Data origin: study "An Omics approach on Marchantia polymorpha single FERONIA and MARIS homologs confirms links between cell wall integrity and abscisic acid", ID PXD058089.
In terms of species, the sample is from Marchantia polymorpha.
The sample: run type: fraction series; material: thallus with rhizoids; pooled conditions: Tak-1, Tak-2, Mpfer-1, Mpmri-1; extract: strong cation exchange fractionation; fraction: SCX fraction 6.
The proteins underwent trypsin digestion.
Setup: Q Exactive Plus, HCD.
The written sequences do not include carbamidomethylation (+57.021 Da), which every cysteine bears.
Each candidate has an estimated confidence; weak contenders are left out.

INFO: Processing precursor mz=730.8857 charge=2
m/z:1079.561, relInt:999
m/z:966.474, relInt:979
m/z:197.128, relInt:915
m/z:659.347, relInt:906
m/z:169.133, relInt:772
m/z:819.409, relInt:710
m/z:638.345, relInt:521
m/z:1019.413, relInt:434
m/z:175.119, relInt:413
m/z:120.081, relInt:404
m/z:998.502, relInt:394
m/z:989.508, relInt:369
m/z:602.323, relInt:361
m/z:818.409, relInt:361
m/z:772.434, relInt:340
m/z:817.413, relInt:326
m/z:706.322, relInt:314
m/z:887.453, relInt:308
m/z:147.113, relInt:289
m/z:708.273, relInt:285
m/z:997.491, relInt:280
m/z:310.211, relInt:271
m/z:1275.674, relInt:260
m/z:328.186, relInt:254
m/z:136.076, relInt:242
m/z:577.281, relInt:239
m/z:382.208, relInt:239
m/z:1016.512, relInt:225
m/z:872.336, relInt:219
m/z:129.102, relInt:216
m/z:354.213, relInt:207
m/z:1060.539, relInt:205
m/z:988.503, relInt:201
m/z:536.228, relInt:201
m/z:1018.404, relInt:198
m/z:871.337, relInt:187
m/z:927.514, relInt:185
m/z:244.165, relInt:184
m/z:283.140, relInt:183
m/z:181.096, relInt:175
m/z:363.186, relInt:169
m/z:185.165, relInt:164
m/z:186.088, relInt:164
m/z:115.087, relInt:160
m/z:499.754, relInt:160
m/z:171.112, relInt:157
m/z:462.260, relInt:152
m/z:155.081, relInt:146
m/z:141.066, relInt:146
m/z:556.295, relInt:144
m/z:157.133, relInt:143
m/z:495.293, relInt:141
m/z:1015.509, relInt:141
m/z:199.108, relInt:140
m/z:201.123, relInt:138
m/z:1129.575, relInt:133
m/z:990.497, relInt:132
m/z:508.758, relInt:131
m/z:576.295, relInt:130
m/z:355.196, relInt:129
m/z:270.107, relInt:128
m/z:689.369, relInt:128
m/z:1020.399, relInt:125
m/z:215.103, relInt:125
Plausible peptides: {"GGAPVLFIEDVTDK": "99%"}
Modifications: none; Intensity explained: 35%; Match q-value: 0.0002; Precursor neutral mass: 1459.757 Da; Order not shown by the fragments: G1-A3, T12-D13
Matched peaks: 1079.561 -> y9, 966.474 -> y8, 819.409 -> y7, 638.345 -> y11²⁺, 120.081 -> immonium F, 706.322 -> y6, 147.113 -> y1, 310.211 -> internal PVL, 1275.674 -> y11, 577.281 -> y5, 382.208 -> b5, 129.102 -> y1-H2O, 354.213 -> a5, 283.140 -> b4, 363.186 -> y3, 186.088 -> b3, 462.260 -> y4, 495.293 -> b6